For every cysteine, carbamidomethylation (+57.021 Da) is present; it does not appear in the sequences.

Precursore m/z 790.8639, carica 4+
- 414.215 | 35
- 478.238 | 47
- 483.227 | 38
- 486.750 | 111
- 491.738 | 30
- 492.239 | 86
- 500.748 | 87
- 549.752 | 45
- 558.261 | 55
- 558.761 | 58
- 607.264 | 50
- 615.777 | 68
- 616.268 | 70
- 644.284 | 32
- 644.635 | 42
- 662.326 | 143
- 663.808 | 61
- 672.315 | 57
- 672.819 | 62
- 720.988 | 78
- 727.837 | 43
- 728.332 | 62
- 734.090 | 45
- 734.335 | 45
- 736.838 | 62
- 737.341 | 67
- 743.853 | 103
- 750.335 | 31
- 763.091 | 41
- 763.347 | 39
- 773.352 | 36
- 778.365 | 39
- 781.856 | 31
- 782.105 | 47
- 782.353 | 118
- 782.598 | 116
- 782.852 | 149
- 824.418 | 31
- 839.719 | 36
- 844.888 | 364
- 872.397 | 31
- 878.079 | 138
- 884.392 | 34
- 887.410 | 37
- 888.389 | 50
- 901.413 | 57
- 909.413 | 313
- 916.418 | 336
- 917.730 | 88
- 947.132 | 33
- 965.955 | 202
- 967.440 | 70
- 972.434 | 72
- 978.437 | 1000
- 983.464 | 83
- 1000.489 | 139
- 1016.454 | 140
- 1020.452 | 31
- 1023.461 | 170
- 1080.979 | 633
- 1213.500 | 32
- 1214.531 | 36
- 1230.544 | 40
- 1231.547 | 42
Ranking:
* LNWDDRTVN(deam)DLEDSYGQQWTYEQRK: 99%
Mods: deamidation on N9
Molecular formula: C137H198N38O49
Calculated mass: 3159.4170 Da
Intensity explained: 79%
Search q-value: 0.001
Species: Mus musculus
Observed mass: 3159.426 Da
Stretches of unproven order: R6-T7, D13-S14, G16-W19, T20-K25
What each peak is:
y6+: 824.418
y10++: 662.326
y11++: 743.853
y13++: 844.888
y14++: 909.413
y15++: 965.955
y16++: 1023.461
y17++: 1080.979
y17+++: 720.988
y20+++: 839.719
y21+++: 878.079
y22+++: 916.418
y23+++: 978.437
y24+++: 1016.454
b3+: 414.215
b7+: 901.413
b8+: 1000.489
b8++: 500.748
b9++: 558.261
b10+: 1230.544
b10++: 615.777
b11++: 672.315
b12++: 736.838
y12-H2O++: 778.365
b6-H2O+: 782.353
b7-NH3+: 884.392
b8-NH3+: 983.464
b8-H2O++: 491.738
b8-NH3++: 492.239
b9-NH3++: 549.752
b10-NH3+: 1213.500
b10-NH3++: 607.264
b11-NH3++: 663.808
b12-H2O++: 727.837
b12-NH3++: 728.332
b9++ M+1: 558.761
b11++ M+1: 672.819
b12++ M+1: 737.341
b10+ M+1: 1231.547

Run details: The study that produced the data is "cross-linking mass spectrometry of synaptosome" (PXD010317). Sample from Mus musculus. The digesting enzyme was trypsin. Data were collected with CID fragmentation on LTQ Orbitrap Elite.